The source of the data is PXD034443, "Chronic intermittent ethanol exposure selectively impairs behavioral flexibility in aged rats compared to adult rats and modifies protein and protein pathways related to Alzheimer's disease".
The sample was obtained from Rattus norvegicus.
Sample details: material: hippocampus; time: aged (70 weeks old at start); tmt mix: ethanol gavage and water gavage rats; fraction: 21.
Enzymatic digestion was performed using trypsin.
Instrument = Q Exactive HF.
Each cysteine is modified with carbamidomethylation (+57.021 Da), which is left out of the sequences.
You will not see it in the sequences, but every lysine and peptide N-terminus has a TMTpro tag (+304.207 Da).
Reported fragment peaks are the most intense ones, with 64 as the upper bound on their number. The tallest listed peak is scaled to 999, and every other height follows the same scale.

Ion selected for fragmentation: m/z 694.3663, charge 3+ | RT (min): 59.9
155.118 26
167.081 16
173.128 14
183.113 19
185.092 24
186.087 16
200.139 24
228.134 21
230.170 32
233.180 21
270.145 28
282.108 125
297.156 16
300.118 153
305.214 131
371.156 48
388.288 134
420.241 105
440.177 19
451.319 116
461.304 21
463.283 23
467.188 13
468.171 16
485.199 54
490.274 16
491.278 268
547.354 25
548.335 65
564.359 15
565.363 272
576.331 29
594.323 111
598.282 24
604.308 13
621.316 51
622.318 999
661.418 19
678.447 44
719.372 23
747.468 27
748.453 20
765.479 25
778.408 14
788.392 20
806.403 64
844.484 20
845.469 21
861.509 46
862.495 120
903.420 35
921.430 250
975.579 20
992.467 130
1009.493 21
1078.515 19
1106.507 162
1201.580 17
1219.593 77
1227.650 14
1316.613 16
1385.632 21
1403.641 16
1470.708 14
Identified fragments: 451.319 [y(1) +K] | 565.363 [y(2) +N] | 678.447 [y(3) +I] | 765.479 [y(4) +S] | 862.495 [y(5) +N[-17.0265]] | 975.579 [y(6) +L] | 420.241 [b(1) +D] | 491.278 [b(2) +A] | 622.318 [b(3) +M] | 719.372 [b(4) +P] | 806.403 [b(5) +S] | 921.430 [b(6) +D] | 992.467 [b(7) +A] | 1106.507 [b(8) +N] | 1219.593 [b(9) +L] | 1316.613 [b(10) +N[-17.0265]] | 1403.641 [b(11) +S] | 547.354 [y(2)-H2O] | 548.335 [y(2)-NH3] | 661.418 [y(3)-NH3] | 747.468 [y(4)-H2O] | 748.453 [y(4)-NH3] | 844.484 [y(5)-H2O] | 845.469 [y(5)-NH3] | 604.308 [b(3)-H2O] | 788.392 [b(5)-H2O] | 903.420 [b(6)-H2O] | 1201.580 [b(9)-H2O] | 1385.632 [b(11)-H2O] | 463.283 [a(2)] | 594.323 [a(3)] | 778.408 [a(5)] | 1078.515 [a(8)] | 167.081 [internal PS-H2O] | 185.092 [internal PS] | 186.087 [internal AN] | 200.139 [internal NL-CO] | 228.134 [internal NL] | 282.108 [internal PSD-H2O] | 300.118 [internal PSD] | 371.156 [internal PSDA] | 485.199 [internal PSDAN] | 598.282 [internal PSDANL] | 305.214 [tag ion]
Suggested sequence: DAMPSDANLN[-17.0265]SINK
Chance of being right: 0.90
Next best: none
Mods: ammonia loss on N10
Mass error: +0.7 ppm
Explained intensity: 87%
Bonds covered: 13 of 13
Source protein: Protein phosphatase 3 catalytic subunit alpha (Ppp3ca, P63329)
Position in protein: 488-501
Organism: Rattus norvegicus